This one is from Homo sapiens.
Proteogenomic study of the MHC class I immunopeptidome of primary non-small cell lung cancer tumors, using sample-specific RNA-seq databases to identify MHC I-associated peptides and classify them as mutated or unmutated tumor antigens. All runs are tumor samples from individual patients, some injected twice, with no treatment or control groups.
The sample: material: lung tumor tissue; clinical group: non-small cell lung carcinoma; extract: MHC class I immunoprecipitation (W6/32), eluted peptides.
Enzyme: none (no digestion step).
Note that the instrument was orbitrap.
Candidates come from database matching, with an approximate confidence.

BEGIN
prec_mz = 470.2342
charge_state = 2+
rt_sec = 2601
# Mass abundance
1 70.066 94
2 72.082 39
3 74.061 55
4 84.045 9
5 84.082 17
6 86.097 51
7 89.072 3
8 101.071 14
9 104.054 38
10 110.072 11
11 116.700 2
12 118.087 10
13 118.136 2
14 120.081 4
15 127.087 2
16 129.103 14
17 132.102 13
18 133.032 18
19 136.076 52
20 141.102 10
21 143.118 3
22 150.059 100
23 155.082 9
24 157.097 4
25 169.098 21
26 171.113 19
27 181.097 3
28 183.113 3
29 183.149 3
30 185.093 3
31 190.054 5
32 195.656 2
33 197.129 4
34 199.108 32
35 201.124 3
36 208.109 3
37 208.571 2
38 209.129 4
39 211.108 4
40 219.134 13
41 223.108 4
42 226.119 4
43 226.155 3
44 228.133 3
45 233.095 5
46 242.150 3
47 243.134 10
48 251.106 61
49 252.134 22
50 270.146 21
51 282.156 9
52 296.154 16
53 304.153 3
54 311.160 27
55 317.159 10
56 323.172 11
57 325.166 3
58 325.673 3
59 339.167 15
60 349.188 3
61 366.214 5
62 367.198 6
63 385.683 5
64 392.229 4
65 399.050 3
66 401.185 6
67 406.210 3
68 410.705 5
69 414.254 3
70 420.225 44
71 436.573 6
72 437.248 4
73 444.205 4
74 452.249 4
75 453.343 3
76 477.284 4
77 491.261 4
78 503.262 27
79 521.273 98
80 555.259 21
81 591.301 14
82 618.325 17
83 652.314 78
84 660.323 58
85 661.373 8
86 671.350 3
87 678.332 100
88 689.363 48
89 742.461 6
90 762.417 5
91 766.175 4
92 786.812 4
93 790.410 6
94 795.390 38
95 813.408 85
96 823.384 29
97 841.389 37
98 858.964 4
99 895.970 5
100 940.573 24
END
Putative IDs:
1) TPAPPGPATM	98%
PTMs: none | Theoretical neutral mass: 938.4532 Da | Bond coverage: 7 of 9 | Precursor neutral mass: 938.454 Da
Peak annotations:
| m/z | ion |
|---|---|
| 150.059 | y1 |
| 521.273 | b6 |
| 70.066 | P immonium |
| 652.314 | y7-H2O |
| 251.106 | y2 |
| 74.061 | a1 |
| 689.363 | b8 |
| 420.225 | internal PAPPG |
| 104.054 | M immonium |
| 199.108 | b2 |
| 503.262 | b6-H2O |
| 252.134 | b3-H2O |
| 169.098 | internal PA |
| 270.146 | b3 |
| 555.259 | y6-H2O |
| 171.113 | a2 |
| 618.325 | b7 |
| 323.172 | internal APPG |
| 141.102 | internal PA-CO |
| 155.082 | internal PG |
| 661.373 | a8 |
| 790.410 | b9 |
| 367.198 | b4 |
| 401.185 | y4-H2O |
| 233.095 | y2-H2O |
| 762.417 | a9 |
| 226.119 | internal GPA |
| 242.150 | a3 |
| 349.188 | b4-H2O |
| 671.350 | b8-H2O |
| 181.097 | b2-H2O |
| 127.087 | internal PG-CO |